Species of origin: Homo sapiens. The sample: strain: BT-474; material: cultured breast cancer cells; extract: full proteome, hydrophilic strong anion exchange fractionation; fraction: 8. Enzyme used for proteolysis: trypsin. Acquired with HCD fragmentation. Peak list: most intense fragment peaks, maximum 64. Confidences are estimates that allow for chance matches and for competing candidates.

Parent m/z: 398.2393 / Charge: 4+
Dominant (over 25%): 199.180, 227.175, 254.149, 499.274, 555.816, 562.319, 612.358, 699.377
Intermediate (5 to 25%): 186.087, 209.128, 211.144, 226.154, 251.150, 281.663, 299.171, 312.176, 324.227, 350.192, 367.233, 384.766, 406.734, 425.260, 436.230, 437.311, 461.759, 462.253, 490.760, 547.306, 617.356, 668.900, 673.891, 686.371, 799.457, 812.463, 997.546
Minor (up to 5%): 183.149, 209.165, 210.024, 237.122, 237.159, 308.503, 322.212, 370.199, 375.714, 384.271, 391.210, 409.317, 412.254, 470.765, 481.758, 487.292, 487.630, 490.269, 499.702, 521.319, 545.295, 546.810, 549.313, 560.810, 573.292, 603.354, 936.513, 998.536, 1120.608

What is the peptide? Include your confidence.
[Carbamyl]-PLLLLGQLHHLHR
Confidence in the match: confident, 99%

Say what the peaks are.
186.087 is int(GQ) | 199.180 is int(LL-CO) | 226.154 is a2+ | 227.175 is int(LL) | 251.150 is int(LH) | 254.149 is b2+ | 281.663 is y4++ | 299.171 is int(LGQ) | 312.176 is y2+ | 350.192 is y5++ | 367.233 is b3+ | 406.734 is y6++ | 412.254 is int(LLGQ) | 425.260 is y3+ | 436.230 is int(GQLH) | 462.253 is y7-NH3++ | 470.765 is y7++ | 490.760 is y8-NH3++ | 499.274 is y8++ | 545.295 is y4-NH3+ | 547.306 is y9-NH3++ | 555.816 is y9++ | 562.319 is y4+ | 612.358 is y10++ | 668.900 is y11++ | 699.377 is y5+ | 812.463 is y6+ | 997.546 is y8+

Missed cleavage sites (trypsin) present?
No, none.

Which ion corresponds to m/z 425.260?
m/z 425.260 is assigned as y3+, that is, the last 3 residues (LHR), charge 1+.

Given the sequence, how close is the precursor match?
The error is -2.1 ppm relative to the theoretical m/z of 398.2401.

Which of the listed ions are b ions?
b2 and b3.